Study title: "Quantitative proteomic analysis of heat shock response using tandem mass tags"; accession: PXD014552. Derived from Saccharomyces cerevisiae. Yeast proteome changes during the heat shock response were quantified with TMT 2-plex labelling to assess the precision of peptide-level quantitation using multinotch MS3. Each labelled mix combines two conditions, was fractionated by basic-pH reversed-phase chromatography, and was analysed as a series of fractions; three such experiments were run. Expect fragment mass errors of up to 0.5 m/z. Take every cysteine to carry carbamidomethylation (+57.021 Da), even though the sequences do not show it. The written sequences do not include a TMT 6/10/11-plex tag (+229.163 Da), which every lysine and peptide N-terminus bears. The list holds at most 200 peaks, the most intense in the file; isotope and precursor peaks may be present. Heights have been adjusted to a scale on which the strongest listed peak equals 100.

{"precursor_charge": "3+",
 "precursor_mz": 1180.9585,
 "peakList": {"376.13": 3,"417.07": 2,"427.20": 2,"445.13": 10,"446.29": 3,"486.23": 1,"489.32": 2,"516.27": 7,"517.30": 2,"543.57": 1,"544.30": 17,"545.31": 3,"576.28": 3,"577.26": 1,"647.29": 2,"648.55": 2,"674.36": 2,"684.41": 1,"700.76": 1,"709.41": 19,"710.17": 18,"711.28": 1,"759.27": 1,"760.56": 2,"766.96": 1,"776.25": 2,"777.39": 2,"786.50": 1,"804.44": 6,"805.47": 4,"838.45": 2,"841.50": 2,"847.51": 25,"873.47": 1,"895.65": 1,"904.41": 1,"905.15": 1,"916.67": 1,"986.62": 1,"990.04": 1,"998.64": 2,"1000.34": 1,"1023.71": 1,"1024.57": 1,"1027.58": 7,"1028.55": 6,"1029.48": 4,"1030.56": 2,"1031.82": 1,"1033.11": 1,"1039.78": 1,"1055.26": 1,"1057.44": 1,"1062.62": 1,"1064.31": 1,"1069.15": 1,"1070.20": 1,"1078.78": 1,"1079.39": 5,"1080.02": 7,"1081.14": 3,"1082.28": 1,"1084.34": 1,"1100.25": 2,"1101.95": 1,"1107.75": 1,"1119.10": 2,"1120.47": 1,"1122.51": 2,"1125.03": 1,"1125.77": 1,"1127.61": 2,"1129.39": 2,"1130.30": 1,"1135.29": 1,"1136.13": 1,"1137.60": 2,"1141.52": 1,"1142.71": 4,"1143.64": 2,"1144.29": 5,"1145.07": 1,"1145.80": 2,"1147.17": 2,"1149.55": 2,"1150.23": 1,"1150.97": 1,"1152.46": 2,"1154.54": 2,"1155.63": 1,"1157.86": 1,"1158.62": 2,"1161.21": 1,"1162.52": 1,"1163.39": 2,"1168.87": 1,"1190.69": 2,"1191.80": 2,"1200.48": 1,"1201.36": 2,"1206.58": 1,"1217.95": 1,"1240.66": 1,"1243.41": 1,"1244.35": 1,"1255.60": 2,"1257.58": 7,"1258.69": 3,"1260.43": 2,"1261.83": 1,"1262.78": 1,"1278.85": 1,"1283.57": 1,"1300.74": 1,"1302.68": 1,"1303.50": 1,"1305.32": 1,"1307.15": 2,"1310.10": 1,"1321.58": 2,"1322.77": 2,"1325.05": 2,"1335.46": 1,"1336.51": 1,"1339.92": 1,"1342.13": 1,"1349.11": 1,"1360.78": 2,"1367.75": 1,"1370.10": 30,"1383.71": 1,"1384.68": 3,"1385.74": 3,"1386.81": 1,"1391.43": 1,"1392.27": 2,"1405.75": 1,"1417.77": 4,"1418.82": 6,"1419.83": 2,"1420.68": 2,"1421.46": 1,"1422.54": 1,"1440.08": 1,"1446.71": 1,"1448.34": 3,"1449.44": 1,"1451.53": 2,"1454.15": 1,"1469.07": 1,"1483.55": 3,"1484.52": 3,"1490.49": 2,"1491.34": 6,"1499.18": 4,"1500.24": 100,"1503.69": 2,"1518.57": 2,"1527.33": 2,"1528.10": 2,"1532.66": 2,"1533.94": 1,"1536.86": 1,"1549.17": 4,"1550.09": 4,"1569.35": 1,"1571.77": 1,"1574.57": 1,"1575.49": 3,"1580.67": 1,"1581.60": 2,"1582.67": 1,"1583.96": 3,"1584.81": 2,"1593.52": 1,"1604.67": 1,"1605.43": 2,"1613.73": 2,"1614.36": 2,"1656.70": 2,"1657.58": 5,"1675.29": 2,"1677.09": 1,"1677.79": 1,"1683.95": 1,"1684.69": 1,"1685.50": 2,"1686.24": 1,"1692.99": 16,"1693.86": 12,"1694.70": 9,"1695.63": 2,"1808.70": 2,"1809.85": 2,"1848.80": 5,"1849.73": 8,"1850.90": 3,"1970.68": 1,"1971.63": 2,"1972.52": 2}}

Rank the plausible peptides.
SQVPYPQIIEWYDCDARYPGLLASIK - near certain

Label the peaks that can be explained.
y1 (376.13) | b2 (445.13) | b2 isotope (446.29) | y2 (489.32) | a3 (516.27) | b3 (544.30) | b3 isotope (545.31) | y3 (576.28) | y3 isotope (577.26) | y11++ (709.41) | b5 (804.44) | b5 isotope (805.47) | y8 (1027.58) | b8 (1142.71) | b8 isotope (1143.64) | y9 (1190.69) | y9 isotope (1191.80) | b9 (1255.60) | b18++ (1257.58) | b10 (1384.68) | b10 isotope (1385.74) | y11 (1417.77) | y23++ (1499.18) | y13 (1692.99) | y13 isotope (1693.86) | b13 (1848.80)

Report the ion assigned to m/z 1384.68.
The signal at m/z 1384.68 corresponds to b10, namely the first 10 residues (SQVPYPQIIE), charge 1+.

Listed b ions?
b2, b3, b5, b8, b9, b10, b13 and b18.

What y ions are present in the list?
y1, y2, y3, y8, y9, y11, y13 and y23.